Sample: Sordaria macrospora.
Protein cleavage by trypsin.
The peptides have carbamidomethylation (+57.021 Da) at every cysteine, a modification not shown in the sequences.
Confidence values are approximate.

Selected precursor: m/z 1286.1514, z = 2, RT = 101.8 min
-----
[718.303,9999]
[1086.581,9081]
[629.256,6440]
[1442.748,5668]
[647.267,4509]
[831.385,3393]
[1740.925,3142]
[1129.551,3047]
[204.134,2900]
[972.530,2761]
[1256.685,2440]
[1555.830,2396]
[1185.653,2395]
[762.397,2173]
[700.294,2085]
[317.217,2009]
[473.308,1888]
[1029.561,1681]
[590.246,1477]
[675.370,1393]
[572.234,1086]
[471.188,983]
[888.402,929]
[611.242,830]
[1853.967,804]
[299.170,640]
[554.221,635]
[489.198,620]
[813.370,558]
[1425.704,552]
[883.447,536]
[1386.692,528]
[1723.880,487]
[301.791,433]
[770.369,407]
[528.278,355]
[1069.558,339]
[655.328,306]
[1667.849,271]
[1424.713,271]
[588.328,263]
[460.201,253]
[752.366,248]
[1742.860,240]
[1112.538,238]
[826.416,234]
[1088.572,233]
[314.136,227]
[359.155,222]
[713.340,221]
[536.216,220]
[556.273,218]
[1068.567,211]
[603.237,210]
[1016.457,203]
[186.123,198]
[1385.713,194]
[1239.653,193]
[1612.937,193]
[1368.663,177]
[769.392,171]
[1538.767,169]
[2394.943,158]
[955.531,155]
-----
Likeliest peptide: [Gln->pyro-Glu]-QFTETGAIGQIGEAVGGPLSSDGVIGK
ID confidence: 99%
Modifications: cyclisation to pyroglutamate on the N-terminus
Molecular formula: C112H179N29O40
Monoisotopic mass: 2570.2864 Da
Share of listed intensity explained: 91%
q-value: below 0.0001
From protein: Uncharacterized protein (SMACR_04724, A0A8S8ZL00)
Protein positions: 52-78
Order not shown by the fragments: Q1-E4, P18-L19, G23-V24, G26-K27
Ion assignments: 186.123 is y2-H2O, 204.134 is y2, 299.170 is int IGQ, 317.217 is y3, 359.155 is int ETGA, 471.188 is b4-H2O, 473.308 is y5, 489.198 is b4, 572.234 is b5-H2O, 588.328 is y6, 590.246 is b5, 629.256 is b6-H2O, 647.267 is b6, 675.370 is y7, 700.294 is b7-H2O, 718.303 is b7, 762.397 is y8, 813.370 is b8-H2O, 831.385 is b8, 888.402 is b9, 972.530 is y10, 1016.457 is b10, 1029.561 is y11, 1068.567 is y12-H2O, 1069.558 is y12-NH3, 1086.581 is y12, 1112.538 is b11-NH3, 1129.551 is b11, 1185.653 is y13, 1239.653 is y14-NH3, 1256.685 is y14, 1368.663 is b14-H2O, 1385.713 is y15, 1424.713 is y16-H2O, 1425.704 is y16-NH3, 1442.748 is y16, 1555.830 is y17, 1723.880 is y19-NH3, 1740.925 is y19, 1853.967 is y20